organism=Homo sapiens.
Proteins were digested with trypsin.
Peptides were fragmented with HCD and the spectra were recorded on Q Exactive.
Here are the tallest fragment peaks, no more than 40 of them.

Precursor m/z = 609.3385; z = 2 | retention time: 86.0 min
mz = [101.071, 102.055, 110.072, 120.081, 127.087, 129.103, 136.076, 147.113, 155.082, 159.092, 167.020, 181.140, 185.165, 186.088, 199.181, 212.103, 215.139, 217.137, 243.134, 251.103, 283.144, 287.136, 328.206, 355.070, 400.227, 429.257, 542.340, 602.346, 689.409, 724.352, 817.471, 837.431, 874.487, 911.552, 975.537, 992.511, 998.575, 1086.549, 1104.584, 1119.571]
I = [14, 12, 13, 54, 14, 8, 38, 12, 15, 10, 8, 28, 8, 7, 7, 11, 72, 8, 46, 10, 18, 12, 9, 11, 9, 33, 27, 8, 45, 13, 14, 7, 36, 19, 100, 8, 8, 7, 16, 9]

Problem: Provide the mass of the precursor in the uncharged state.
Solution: 1216.662 Da. Working: subtract the proton mass 1.00728 from the m/z, then multiply by 2.

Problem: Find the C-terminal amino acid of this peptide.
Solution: Arginine, symbol R.

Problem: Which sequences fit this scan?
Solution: LETGQFLTFR[Label:13C(6)] - 99%

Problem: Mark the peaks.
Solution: y8 975.537; a2 215.139; imm F 120.081; b2 243.134; y5 689.409; y7 874.487; y3 429.257; y1 181.140; y4 542.340; y9 1104.584; y6 817.471; imm Q 101.071; imm E 102.055; int. TGQ 287.136; y2 328.206; int. GQ 186.088